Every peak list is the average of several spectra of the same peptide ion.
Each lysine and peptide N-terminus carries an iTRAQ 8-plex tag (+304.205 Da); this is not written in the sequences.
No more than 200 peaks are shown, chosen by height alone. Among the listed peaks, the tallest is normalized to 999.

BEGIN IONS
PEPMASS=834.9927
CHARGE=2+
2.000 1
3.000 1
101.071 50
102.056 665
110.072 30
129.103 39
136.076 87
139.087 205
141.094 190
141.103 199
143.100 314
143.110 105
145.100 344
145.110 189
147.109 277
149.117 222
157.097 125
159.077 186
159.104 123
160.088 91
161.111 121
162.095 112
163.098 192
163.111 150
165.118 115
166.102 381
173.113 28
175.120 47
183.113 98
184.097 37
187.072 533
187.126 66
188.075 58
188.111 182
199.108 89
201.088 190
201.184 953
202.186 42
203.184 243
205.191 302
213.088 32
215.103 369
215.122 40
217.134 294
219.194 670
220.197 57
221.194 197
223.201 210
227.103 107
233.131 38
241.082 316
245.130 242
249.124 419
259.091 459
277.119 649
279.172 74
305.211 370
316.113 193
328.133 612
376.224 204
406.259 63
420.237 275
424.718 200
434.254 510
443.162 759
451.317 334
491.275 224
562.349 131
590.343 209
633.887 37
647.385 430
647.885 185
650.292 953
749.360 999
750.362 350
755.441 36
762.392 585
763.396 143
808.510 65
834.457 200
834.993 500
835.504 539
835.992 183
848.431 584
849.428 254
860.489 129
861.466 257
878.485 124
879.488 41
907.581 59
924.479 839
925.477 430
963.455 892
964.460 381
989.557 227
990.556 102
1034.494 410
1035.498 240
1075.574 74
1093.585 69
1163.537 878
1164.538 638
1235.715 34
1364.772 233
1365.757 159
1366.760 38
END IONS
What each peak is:
ion	m/z
immonium E	102.06
y2+	279.17
whole tag	305.21
y3+	376.22
a1+	406.26
b1+	434.25
b2+	491.28
a3+	562.35
b3+	590.34
b4+	647.39
b5+	762.39
b5+ iso1	763.40
y4+	808.51
parent++	834.99
parent++ iso1	835.50
parent++ iso2	835.99
b6+	861.47
y5+	907.58
y9+	1235.72
What it could be:
1. EGVGDVKPFL (prob. 0.90)
Modified residues: only the fixed ones; Chemical formula: C63[13C]14H125N17[15N]2O21; Theoretical neutral mass: 1667.9708 Da; Matched intensity: 19%; From protein: Uncharacterized protein YciO (yciO, P0AFR4); Order not fixed by the main ion series: F9-L10

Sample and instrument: Taxon: Escherichia coli. Fragmentation was done with HCD.